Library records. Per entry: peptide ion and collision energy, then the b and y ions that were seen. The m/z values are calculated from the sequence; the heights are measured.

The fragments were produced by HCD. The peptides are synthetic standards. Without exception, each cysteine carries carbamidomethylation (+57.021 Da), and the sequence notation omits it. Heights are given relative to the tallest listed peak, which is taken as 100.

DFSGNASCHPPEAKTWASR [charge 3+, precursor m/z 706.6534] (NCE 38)
175.119 14 y1
262.151 4 y2
263.103 15 b2
333.188 5 y3
519.267 12 y4
523.275 18 y9++
571.801 29 y10++
620.315 16 y5
640.331 8 y11++
748.410 4 y6
799.381 7 y14++
819.447 8 y7
884.913 7 y16++
928.429 7 y17++
948.490 5 y8
1045.542 35 y9
1142.595 100 y10
1279.654 4 y11

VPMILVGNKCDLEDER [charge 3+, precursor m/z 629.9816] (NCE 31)
175.119 14 y1
197.128 28 b2
304.162 100 y2
328.169 19 b3
419.188 10 y3
441.253 14 b4
468.690 5 y7++
532.737 10 y8++
548.231 13 y4
554.337 16 b5
589.759 7 y9++
614.315 2 b11++
618.270 45 y10++
653.405 3 b6
661.315 17 y5
667.804 54 y11++
724.346 68 y12++
776.342 17 y6
780.888 62 y13++
846.408 44 y14++
894.935 26 y15++
936.373 23 y7
1064.468 4 y8
1178.511 3 y9
1235.532 13 y10
1334.600 5 y11
1447.685 2 y12

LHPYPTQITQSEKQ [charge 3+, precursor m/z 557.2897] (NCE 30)
147.076 35 y1
251.150 89 b2
275.171 34 y2
304.663 12 b5++
310.156 5 y5++
348.203 3 b3
355.187 12 b6++
360.680 20 y6++
404.214 12 y3
417.222 3 y7++
419.216 15 b7++
475.758 8 b8++
491.246 57 y4
511.266 42 b4
526.282 8 b9++
580.301 8 y10++
608.319 5 b5
619.305 40 y5
633.828 2 b11++
709.367 17 b6
710.359 9 y12++
720.352 100 y6
833.436 35 y7
837.425 86 b7
950.509 18 b8
961.495 5 y8
1051.557 3 b9
1159.595 5 y10

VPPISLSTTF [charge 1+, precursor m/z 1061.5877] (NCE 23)
197.128 10 b2
294.181 5 b3
407.265 20 b4
455.214 2 y4
494.297 16 b5
568.298 1 y5
607.381 80 b6
655.330 16 y6
694.413 50 b7
795.461 69 b8
865.467 32 y8
896.509 100 b9
962.519 65 y9

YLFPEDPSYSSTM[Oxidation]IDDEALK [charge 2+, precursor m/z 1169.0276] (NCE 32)
147.113 16 y1
260.197 14 y2
277.155 100 b2
331.234 14 y3
424.223 9 b3
460.277 18 y4
521.276 2 b4
575.304 24 y5
650.318 2 b5
690.330 20 y6
765.345 4 b6
786.859 22 y14++
803.415 14 y7
844.372 6 y15++
950.450 11 y8
957.420 39 y17++
1030.954 12 y18++
1051.498 11 y9
1138.530 19 y10
1225.562 36 y11
1388.625 11 y12
1475.657 7 y13
1572.710 47 y14
1687.737 9 y15
1816.779 2 y16
1913.832 6 y17

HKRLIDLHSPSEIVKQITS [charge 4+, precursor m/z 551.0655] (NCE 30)
106.050 38 y1
207.098 33 y2
268.177 6 b4++
324.719 5 b5++
338.538 4 b8+++
367.549 10 b9+++
382.232 9 b6++
399.900 7 b10+++
422.262 2 b3
428.911 17 b11+++
448.240 4 y4
471.925 32 b12+++
507.304 40 b8++
509.619 13 b13+++
550.820 95 b9++
551.311 100 y10++
576.335 20 y5
585.341 4 b15+++
599.346 4 b10++
628.027 22 b16+++
642.862 10 b11++
646.034 6 y17+++
665.721 14 b17+++
675.404 21 y6
699.404 16 b18+++
707.383 68 b12++
763.457 20 b6
763.926 49 b13++
777.412 4 y14++
788.488 8 y7
813.460 44 b14++
877.507 15 b15++
1004.562 3 y9
1013.600 3 b8
1100.632 5 b9
1101.615 3 y10

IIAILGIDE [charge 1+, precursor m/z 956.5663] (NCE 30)
227.175 31 b2
298.213 100 b3
411.297 43 b4
433.193 3 y4
524.381 5 b5
546.277 13 y5
659.361 6 y6
843.482 2 y8

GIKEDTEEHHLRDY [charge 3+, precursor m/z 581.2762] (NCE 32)
171.113 13 b2
182.081 20 y1
297.108 5 y2
299.208 3 b3
352.180 30 y5++
420.709 31 y6++
428.250 11 b4
453.209 21 y3
485.230 12 y7++
520.238 6 b9++
543.277 7 b5
549.752 5 y8++
566.293 47 y4
588.768 3 b10++
600.276 40 y9++
644.325 2 b6
657.789 44 y10++
703.352 60 y5
722.310 100 y11++
773.368 3 b7
786.358 92 y12++
840.411 18 y6
902.410 5 b8
969.454 6 y7
1039.469 3 b9
1098.496 3 y8
1199.544 4 y9
1314.571 3 y10
1443.614 2 y11

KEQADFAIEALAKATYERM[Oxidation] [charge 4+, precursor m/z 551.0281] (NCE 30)
166.053 11 y1
258.145 3 b2
322.154 3 y2
360.172 3 b6++
366.859 3 y9+++
395.690 5 b7++
451.197 8 y3
457.241 3 b4
457.724 13 y7++
471.247 3 y12+++
493.242 23 y8++
549.784 22 y9++
572.267 31 b5
585.303 76 y10++
608.814 6 b11++
614.260 7 y4
644.333 3 b12++
649.824 100 y11++
706.366 41 y12++
715.308 15 y5
719.336 43 b6
741.885 12 y13++
786.345 29 y6
790.373 82 b7
903.457 20 b8
914.440 9 y7
985.477 8 y8